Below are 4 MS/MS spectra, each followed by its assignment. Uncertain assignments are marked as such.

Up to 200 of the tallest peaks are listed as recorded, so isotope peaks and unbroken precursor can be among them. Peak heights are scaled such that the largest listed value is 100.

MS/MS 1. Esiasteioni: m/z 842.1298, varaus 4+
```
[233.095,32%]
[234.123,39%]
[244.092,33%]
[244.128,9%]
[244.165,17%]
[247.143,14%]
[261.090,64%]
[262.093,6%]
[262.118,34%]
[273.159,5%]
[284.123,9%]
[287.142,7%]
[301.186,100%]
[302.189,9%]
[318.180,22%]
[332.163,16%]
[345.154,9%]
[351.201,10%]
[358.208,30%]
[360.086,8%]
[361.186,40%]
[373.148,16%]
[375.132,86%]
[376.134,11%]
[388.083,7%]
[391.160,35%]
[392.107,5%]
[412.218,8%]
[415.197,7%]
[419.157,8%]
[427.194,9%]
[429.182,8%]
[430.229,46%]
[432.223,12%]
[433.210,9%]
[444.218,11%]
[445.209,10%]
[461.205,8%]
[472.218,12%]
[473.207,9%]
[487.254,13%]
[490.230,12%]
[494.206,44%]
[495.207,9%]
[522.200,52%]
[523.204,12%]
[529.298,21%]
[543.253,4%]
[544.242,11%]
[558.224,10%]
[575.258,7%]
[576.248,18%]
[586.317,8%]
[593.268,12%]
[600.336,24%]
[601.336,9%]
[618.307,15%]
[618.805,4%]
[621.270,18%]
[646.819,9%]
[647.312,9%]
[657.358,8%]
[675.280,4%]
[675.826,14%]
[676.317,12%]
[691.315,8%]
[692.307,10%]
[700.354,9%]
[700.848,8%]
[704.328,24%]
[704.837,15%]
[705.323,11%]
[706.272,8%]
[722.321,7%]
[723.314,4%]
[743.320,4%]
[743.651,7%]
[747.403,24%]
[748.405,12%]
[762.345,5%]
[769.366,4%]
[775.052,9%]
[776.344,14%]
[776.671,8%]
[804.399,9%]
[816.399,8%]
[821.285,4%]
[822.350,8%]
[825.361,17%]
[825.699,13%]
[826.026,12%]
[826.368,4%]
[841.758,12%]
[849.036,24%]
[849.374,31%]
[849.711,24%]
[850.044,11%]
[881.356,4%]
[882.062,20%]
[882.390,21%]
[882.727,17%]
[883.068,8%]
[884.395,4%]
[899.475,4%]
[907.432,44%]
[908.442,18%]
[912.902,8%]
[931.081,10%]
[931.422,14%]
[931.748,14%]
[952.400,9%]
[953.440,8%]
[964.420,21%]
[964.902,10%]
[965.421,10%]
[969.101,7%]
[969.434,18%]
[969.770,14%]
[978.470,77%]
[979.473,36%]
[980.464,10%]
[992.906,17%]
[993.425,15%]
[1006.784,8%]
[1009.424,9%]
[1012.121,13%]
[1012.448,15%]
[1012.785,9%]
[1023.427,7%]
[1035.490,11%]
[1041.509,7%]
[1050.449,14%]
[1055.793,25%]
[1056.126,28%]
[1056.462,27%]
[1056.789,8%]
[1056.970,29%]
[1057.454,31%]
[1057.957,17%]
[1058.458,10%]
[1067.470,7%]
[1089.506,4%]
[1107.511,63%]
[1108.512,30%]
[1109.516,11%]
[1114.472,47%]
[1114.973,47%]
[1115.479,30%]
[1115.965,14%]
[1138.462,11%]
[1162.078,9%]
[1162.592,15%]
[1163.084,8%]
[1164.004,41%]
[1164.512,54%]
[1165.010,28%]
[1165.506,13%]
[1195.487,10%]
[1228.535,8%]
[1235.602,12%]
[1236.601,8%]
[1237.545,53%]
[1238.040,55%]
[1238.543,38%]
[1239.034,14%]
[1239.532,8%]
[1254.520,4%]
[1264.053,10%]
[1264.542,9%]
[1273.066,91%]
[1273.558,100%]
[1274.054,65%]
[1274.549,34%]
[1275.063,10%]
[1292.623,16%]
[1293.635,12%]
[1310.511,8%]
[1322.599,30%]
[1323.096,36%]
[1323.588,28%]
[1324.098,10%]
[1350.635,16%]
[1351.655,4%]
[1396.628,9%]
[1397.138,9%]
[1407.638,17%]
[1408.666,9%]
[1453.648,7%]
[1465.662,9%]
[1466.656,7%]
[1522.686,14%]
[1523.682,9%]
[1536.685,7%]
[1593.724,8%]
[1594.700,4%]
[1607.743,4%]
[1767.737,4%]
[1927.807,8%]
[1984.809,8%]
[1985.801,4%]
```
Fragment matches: y2 (244.17), y3 (301.19), y4 (430.23), y5 (529.30), y6 (600.34), y7 (747.40), y8 (907.43), y9 (978.47), y10 (1107.51), y11 (1235.60), y11²⁺ (618.31), y12 (1350.64), y12²⁺ (675.83), y13 (1522.69), y14 (1593.72), y16²⁺ (912.90), y17 (1984.81), y17²⁺ (992.91), y19²⁺ (1114.47), y19³⁺ (743.32), y20²⁺ (1164.00), y20³⁺ (776.34), y21²⁺ (1237.55), y21³⁺ (825.36), y22²⁺ (1273.07), y22³⁺ (849.04), y23²⁺ (1322.60), y23³⁺ (882.06), y24³⁺ (931.08), y25³⁺ (969.10), y26³⁺ (1012.12), y27³⁺ (1055.79), b3 (332.16), b4 (461.21), b5 (575.26), b6 (722.32), y4-H2O (412.22), y8-H2O²⁺ (445.21), y10-H2O (1089.51), y21-H2O²⁺ (1228.54), y22-H2O²⁺ (1264.05), b5-NH3 (558.22), b13-H2O²⁺ (762.35), a4 (433.21), internal ME-CO (233.10), internal NF-CO (234.12), internal EN (244.09), internal DK (244.13), internal FV (247.14), internal ME (261.09), internal NF (262.12), internal EGP (284.12), internal FVA (318.18), internal NFV (361.19), internal ENF-H2O (373.15), internal MEN (375.13), internal ENF (391.16), internal C[Carbamidomethyl]C[Carbamidomethyl]A (392.11), internal NFVA (432.22), internal ENFV (490.23), internal MENF (522.20), internal ME+i (262.09), y3+i (302.19), internal MEN+i (376.13), internal MENF+i (523.20), y6+i (601.34), y11²⁺+i (618.81), y19³⁺+i (743.65), y7+i (748.41), y20³⁺+i (776.67), y21³⁺+i (825.70), y21³⁺+2i (826.03), y21³⁺+3i (826.37), y22³⁺+i (849.37), y22³⁺+2i (849.71), y22³⁺+3i (850.04), y23³⁺+i (882.39), y23³⁺+2i (882.73), y23³⁺+3i (883.07), y8+i (908.44), y24³⁺+i (931.42), y24³⁺+2i (931.75), y25³⁺+i (969.43), y25³⁺+2i (969.77), y9+i (979.47), y26³⁺+i (1012.45), y26³⁺+2i (1012.79), y27³⁺+i (1056.13), y27³⁺+2i (1056.46), y27³⁺+3i (1056.79), y10+i (1108.51), y10+2i (1109.52), y19²⁺+i (1114.97), y19²⁺+2i (1115.48), y20²⁺+i (1164.51), y20²⁺+2i (1165.01), y20²⁺+3i (1165.51), y11+i (1236.60), y21²⁺+i (1238.04), y21²⁺+2i (1238.54), y21²⁺+3i (1239.03), y22²⁺+i (1273.56), y22²⁺+2i (1274.05), y22²⁺+3i (1274.55), y23²⁺+i (1323.10), y23²⁺+2i (1323.59), y23²⁺+3i (1324.10), y13+i (1523.68), y17+i (1985.80)
Candidates:
  TVMENFVAFVDKC[Carbamidomethyl]C[Carbamidomethyl]AAD[Carbamidomethyl]DKEAC[Carbamidomethyl]FAVEGPK - unlikely, 35%
  TVMENFVAFVDKC[Carbamidomethyl]C[Carbamidomethyl]AADDK[Carbamidomethyl]EAC[Carbamidomethyl]FAVEGPK - unlikely, 20%
  TVMENFVAFVDKC[Carbamidomethyl]C[Carbamidomethyl]AADD[Carbamidomethyl]KEAC[Carbamidomethyl]FAVEGPK - unlikely, 15%
  something unlisted - unlikely, 30%
The fragments leave the site open.

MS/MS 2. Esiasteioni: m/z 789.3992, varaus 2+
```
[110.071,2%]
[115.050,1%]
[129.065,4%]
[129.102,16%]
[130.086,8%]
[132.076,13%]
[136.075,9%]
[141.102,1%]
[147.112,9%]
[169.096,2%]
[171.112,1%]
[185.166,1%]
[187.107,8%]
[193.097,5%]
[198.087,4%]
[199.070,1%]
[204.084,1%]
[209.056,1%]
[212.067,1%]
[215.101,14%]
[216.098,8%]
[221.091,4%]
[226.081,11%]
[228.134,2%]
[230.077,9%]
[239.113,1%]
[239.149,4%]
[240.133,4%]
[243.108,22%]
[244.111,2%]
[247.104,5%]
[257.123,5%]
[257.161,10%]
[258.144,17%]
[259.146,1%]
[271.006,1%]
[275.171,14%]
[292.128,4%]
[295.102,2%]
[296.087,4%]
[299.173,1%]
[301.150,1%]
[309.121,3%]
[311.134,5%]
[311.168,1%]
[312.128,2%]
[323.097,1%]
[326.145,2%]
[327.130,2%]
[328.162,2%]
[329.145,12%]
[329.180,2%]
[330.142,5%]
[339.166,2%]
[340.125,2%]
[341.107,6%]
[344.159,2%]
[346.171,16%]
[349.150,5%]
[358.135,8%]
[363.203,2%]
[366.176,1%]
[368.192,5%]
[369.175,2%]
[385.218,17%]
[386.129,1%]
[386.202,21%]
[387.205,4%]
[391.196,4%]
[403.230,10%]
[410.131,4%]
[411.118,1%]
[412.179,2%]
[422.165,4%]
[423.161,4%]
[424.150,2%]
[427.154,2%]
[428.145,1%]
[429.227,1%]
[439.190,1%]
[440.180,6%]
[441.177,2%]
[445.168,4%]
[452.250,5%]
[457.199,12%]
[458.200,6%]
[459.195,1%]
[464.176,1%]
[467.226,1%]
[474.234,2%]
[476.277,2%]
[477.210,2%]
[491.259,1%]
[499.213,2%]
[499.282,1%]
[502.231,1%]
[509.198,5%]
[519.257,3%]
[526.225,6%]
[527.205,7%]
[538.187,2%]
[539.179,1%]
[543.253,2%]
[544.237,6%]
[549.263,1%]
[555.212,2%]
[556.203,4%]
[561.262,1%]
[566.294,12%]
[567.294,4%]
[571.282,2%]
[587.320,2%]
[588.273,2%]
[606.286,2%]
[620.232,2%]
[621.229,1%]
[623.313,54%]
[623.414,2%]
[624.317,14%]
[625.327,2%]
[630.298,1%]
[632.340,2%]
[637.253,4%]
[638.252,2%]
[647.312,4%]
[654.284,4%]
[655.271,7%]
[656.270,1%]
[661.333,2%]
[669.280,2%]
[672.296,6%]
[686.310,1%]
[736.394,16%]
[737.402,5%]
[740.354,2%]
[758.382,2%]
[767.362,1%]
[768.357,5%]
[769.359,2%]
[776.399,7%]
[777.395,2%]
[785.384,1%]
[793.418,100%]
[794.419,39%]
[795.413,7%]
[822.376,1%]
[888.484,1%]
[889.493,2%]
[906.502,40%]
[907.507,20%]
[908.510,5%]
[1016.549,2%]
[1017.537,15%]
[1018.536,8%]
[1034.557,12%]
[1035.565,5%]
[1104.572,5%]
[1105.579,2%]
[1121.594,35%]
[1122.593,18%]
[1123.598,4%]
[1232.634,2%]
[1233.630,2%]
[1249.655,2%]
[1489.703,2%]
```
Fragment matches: y1 (147.11), y2 (275.17), y3 (403.23), y4 (566.29), y5 (623.31), y6 (736.39), y7 (793.42), y8 (906.50), y9 (1034.56), y10 (1121.59), y11 (1249.66), b2 (215.10), b3 (329.15), b4 (457.20), b5 (544.24), b6 (672.30), b7 (785.38), y1-H2O (129.10), y1-NH3 (130.09), y2-H2O (257.16), y2-NH3 (258.14), y3-H2O (385.22), y3-NH3 (386.20), y4-NH3 (549.26), y5-NH3 (606.29), y7-NH3 (776.40), y9-NH3 (1017.54), y10-NH3 (1104.57), y11-NH3 (1232.63), b3-H2O (311.13), b4-H2O (439.19), b4-NH3 (440.18), b5-H2O (526.23), b5-NH3 (527.21), b6-H2O (654.28), b6-NH3 (655.27), b7-H2O (767.36), b7-NH3 (768.36), a2 (187.11), a3 (301.15), internal IG (171.11), internal GY-CO (193.10), internal QS-H2O (198.09), internal QS (216.10), internal GY (221.09), internal GLG (228.13), internal N[Deamidated]N (230.08), internal NQ (243.11), internal QQ (257.12), internal YQ (292.13), internal QIG (299.17), internal NQS-H2O (312.13), internal SQI (329.18), internal NQS (330.14), internal GYQ (349.15), internal N[Deamidated]NQ (358.14), internal GLGY (391.20), internal N[Deamidated]NQS (445.17), internal NQSQ (458.20), internal GYQQ (477.21), immonium Y (136.08), internal NQ+i (244.11), y2-NH3+i (259.15), y3-NH3+i (387.21), y4+i (567.29), y5+i (624.32), b6-NH3+i (656.27), y6+i (737.40), b7-NH3+i (769.36), y7+i (794.42), y8+i (907.51), y8+2i (908.51), y9-NH3+i (1018.54), y9+i (1035.57), y10-NH3+i (1105.58), y10+i (1122.59), y10+2i (1123.60), y11-NH3+i (1233.63)
Candidates:
  VN[Deamidated]NQSQIGLGYQQK - confident, 98%
Calculated monoisotopic mass: 1576.7845 Da | Mass error: -0.4 ppm | Cleavages seen: 12 of 13

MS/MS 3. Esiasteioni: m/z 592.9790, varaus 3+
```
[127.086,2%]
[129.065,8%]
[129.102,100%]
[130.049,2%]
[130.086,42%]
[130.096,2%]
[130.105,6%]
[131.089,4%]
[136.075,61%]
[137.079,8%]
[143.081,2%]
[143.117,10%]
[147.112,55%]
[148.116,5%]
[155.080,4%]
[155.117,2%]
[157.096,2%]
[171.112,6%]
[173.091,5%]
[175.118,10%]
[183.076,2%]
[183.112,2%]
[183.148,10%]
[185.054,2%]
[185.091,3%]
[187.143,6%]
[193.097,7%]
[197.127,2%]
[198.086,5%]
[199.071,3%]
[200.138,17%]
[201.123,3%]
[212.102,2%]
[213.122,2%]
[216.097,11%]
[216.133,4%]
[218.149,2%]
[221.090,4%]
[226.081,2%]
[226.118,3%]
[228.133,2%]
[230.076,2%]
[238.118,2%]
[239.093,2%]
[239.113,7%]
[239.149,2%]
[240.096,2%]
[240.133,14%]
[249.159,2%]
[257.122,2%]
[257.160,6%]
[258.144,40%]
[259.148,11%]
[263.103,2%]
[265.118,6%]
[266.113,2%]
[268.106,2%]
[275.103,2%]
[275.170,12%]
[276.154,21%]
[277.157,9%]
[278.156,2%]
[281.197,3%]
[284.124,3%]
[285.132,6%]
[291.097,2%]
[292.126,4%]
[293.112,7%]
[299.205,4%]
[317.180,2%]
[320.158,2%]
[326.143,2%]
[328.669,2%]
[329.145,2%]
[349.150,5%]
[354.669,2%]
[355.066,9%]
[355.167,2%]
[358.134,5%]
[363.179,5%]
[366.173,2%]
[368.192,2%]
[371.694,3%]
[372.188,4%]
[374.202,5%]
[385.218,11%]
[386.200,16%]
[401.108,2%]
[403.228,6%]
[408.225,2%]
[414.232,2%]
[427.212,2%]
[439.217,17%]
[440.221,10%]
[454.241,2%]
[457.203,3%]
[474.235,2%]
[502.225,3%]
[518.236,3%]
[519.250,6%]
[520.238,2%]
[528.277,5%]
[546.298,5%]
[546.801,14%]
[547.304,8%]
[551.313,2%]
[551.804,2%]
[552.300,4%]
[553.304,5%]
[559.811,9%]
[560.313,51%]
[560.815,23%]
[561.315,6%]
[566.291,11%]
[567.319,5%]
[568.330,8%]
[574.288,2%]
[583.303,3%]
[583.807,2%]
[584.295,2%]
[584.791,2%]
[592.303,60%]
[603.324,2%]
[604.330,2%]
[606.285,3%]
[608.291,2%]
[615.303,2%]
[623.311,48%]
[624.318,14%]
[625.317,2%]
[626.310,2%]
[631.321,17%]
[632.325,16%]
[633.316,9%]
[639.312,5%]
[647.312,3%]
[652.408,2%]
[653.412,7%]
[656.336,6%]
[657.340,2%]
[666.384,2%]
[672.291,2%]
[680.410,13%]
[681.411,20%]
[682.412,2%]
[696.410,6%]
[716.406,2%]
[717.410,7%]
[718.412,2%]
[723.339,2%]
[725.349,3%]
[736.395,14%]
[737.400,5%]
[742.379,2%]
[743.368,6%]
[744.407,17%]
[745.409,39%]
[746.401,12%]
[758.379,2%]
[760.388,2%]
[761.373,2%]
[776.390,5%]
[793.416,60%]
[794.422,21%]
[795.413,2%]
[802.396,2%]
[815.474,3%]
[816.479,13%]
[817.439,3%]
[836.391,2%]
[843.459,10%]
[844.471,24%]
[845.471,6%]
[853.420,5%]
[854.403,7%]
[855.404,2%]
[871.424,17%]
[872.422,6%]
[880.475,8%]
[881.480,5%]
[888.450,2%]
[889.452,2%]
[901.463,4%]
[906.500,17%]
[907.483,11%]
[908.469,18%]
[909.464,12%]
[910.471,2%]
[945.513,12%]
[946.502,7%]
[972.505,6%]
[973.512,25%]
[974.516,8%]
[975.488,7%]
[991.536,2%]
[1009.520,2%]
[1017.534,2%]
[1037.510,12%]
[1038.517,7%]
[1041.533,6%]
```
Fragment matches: y1 (147.11), y2 (275.17), y3 (403.23), y4 (566.29), y5 (623.31), y6 (736.40), y7 (793.42), y8 (906.50), b2 (200.14), b3 (299.21), b4 (414.23), b5 (528.28), b6 (656.34), b6²⁺ (328.67), b7 (743.37), b7²⁺ (372.19), b8 (871.42), b10 (1041.53), y1-H2O (129.10), y1-NH3 (130.09), y2-H2O (257.16), y2-NH3 (258.14), y3-H2O (385.22), y3-NH3 (386.20), y5-NH3 (606.29), y7-NH3 (776.39), y9-NH3 (1017.53), y10-H2O²⁺ (552.30), b2-NH3 (183.11), b3-H2O (281.20), b6-NH3 (639.31), b6-NH3²⁺ (320.16), b7-H2O (725.35), b7-H2O²⁺ (363.18), b8-H2O (853.42), b8-NH3 (854.40), b8-H2O²⁺ (427.21), internal GLG (228.13), internal VN[Deamidated]N (329.15), internal GYQ (349.15), internal N[Deamidated]NQ (358.13), internal VN[Deamidated]NQ (457.20), immonium Y (136.08), y1-NH3+i (131.09), immonium Y+i (137.08), y1+i (148.12), y2-NH3+i (259.15), y5+i (624.32), y5+2i (625.32), b6+i (657.34), y6+i (737.40), y7+i (794.42), b8-NH3+i (855.40), b8+i (872.42)
Candidates:
  AKVN[Deamidated]NQSQIGLGYQQK - possible, 55%
  AKVNN[Deamidated]QSQIGLGYQQK - possible, 45%
The fragments leave the site open.

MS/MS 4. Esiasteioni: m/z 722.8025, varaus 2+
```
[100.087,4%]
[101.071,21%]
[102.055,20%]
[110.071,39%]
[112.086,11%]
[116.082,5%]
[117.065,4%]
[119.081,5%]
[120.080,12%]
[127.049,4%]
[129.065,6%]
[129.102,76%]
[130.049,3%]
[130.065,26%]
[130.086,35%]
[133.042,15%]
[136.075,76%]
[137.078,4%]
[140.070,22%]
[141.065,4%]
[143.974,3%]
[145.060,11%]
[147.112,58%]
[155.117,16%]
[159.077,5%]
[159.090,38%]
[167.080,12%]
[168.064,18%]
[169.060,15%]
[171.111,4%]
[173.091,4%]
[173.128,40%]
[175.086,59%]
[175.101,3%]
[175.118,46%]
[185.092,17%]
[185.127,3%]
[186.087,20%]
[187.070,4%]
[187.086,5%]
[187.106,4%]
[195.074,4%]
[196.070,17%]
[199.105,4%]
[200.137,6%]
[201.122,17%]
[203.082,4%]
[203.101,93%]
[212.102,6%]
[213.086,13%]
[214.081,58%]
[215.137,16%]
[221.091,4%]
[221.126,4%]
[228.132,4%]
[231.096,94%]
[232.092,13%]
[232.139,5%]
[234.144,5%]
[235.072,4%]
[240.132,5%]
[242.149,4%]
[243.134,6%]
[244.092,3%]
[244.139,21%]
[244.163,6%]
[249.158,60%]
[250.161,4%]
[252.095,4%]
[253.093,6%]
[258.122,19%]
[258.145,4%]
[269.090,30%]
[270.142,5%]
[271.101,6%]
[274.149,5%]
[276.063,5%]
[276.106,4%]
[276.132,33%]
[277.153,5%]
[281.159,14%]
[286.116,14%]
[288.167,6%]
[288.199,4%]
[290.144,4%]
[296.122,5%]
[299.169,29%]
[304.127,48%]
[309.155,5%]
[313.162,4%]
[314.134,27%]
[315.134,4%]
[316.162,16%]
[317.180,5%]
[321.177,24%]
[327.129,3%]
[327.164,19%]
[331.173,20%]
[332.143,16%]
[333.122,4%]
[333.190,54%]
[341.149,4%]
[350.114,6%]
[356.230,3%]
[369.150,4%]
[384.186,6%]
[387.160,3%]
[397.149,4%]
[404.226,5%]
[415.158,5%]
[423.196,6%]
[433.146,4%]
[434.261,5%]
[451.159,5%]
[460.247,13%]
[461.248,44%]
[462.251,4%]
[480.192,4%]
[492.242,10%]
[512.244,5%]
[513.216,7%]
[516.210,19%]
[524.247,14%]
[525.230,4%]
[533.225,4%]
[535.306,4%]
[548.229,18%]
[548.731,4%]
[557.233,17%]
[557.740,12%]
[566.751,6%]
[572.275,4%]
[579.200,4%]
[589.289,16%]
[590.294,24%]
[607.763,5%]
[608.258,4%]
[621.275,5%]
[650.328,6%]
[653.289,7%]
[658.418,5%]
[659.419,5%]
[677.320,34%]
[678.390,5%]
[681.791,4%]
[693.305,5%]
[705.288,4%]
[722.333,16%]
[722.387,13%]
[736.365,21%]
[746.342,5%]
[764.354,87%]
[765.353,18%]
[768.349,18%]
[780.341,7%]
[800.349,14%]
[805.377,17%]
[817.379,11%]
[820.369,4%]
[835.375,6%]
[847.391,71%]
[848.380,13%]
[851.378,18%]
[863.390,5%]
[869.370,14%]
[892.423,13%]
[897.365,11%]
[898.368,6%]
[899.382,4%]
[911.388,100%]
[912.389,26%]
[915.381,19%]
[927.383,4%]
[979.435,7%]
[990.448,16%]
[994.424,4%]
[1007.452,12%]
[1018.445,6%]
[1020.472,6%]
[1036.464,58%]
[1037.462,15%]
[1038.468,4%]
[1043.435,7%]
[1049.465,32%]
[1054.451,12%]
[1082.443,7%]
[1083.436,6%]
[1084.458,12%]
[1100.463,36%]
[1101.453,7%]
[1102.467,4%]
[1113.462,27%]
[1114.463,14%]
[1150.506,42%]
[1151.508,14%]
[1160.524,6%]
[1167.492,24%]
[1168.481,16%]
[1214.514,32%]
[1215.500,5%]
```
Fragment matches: y1 (147.11), y2 (333.19), y3 (404.23), y4 (461.25), y5 (590.29), y6 (677.32), y7 (764.35), y8 (927.38), y9 (1113.46), y9²⁺ (557.23), y10 (1214.51), y10²⁺ (607.76), b2 (231.10), b3 (332.14), y1-H2O (129.10), y1-NH3 (130.09), y2-NH3 (316.16), y5-H2O (572.28), y7-H2O (746.34), y9-H2O²⁺ (548.23), b2-H2O (213.09), b3-H2O (314.13), a2 (203.10), internal TWM[Dioxidation] (451.16), immonium E (102.06), immonium W (159.09), b3-H2O+i (315.13), y4+i (462.25), y9-H2O²⁺+i (548.73), y9²⁺+i (557.74), y7+i (765.35), y9+i (1114.46)
Candidates:
  TETWM[Dioxidation]SSEGAWK - likely, 70%
  TETW[Dioxidation]MSSEGAWK - unlikely, 20%
The fragments leave the site open.

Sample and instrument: Species listed for the study: Aedes aegypti and Dengue virus. Peptides were produced with trypsin as the protease.